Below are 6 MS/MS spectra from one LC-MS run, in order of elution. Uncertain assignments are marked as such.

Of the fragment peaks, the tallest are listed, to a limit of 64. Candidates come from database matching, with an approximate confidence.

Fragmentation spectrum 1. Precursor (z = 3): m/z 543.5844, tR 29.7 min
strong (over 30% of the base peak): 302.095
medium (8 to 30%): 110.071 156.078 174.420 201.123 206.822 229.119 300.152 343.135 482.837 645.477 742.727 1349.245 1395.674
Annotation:
y1 +H	156.08
b2 +VE	229.12
b3 +A	300.15
a2	201.12
immonium H	110.07
Likeliest peptide: VEALSTDDNAKEAEH
Chance of being right: 60%

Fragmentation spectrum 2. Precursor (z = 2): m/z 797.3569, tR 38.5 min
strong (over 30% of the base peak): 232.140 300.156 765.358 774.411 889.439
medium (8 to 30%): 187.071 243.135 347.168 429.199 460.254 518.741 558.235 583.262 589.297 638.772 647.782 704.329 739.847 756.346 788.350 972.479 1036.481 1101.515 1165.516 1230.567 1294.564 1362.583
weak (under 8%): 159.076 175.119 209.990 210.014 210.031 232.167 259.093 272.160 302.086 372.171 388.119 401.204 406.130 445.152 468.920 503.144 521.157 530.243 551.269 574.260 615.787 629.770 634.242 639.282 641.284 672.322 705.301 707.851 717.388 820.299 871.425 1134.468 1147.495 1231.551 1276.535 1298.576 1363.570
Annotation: no ion series assigned
Likeliest peptide: unknown

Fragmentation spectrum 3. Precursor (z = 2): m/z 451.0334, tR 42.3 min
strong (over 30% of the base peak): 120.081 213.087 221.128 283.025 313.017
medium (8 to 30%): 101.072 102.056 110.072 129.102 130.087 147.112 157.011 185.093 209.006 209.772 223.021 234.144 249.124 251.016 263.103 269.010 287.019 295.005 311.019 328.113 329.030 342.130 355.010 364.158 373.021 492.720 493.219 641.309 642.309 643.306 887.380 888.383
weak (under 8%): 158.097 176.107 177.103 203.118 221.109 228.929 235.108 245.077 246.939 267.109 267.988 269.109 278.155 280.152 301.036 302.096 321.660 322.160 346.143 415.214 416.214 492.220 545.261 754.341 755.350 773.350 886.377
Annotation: no ion series assigned
Likeliest peptide: no reliable match

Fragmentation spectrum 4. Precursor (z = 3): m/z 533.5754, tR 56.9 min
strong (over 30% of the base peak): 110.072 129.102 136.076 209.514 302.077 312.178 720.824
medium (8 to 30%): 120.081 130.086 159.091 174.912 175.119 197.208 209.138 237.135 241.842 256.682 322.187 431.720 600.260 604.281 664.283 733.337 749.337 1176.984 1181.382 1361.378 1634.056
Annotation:
y1 +R	175.12
y2 +F	322.19
y10^2	664.28
y11^2 +L	720.82
y12^2 +G	749.34
immonium F	120.08
Likeliest peptide: TGLEEEDRMSEFR
Chance of being right: 90%
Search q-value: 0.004

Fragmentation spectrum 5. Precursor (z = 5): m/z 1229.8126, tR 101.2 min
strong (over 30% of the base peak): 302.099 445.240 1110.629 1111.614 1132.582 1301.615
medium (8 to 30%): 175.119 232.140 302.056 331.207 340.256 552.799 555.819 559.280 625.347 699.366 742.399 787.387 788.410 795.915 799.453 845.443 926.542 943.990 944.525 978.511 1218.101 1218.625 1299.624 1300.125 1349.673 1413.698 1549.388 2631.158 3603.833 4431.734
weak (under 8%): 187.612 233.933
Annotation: no ion series assigned
Likeliest peptide: no confident match

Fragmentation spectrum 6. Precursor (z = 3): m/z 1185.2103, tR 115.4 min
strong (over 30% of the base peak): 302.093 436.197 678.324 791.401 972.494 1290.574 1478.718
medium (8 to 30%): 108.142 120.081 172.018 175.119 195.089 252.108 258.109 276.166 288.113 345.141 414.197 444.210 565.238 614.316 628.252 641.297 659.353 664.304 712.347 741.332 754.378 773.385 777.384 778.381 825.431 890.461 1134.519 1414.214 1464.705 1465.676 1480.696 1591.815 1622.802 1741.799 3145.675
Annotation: no ion series assigned
Likeliest peptide: no peptide assigned

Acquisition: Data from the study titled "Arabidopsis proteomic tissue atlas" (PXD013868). organism=Arabidopsis thaliana. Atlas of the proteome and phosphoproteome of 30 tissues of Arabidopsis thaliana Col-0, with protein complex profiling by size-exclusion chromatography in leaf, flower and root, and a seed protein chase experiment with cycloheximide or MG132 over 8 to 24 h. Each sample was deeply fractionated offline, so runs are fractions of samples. Recorded for this sample: strain: Columbia-0; genotype: wild type. Peptides were produced with trypsin as the protease. For these measurements the instrument was Q Exactive HF and fragmentation was done by HCD.